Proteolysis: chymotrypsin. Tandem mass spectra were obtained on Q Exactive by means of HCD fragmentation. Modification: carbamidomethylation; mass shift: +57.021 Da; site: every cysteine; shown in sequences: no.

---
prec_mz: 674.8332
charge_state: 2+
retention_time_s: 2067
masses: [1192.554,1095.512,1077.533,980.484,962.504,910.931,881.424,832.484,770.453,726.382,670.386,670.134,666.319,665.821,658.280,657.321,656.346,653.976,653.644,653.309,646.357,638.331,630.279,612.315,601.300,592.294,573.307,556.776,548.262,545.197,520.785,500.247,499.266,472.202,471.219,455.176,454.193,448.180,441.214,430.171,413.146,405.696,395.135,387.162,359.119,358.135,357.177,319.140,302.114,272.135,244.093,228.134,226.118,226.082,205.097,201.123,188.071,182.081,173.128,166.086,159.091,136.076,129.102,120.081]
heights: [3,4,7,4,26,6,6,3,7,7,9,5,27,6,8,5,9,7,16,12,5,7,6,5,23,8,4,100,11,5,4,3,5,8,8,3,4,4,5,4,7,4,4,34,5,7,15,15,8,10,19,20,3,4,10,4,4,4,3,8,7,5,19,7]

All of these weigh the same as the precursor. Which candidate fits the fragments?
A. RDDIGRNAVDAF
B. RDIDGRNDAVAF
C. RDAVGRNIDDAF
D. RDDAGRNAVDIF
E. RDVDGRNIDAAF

Candidate A. b and y ions with a match: 10 for A, 7 for B, 7 for C, 7 for D and 6 for E.

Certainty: 0.99
Fragment matches: 556.776: b10++; 387.162: b3; 666.319: prec-NH3++; 962.504: y9; 357.177: int(AVDA); 548.262: b10-NH3++; 272.135: b2; 166.086: y1; 592.294: b11++; 1077.533: y10; 120.081: imm(F); 881.424: b8-NH3; 499.266: b9++; 441.214: b8-NH3++; 1095.512: b10-NH3; 405.696: b7-NH3++; 980.484: b9-NH3; 1192.554: y11; 500.247: b4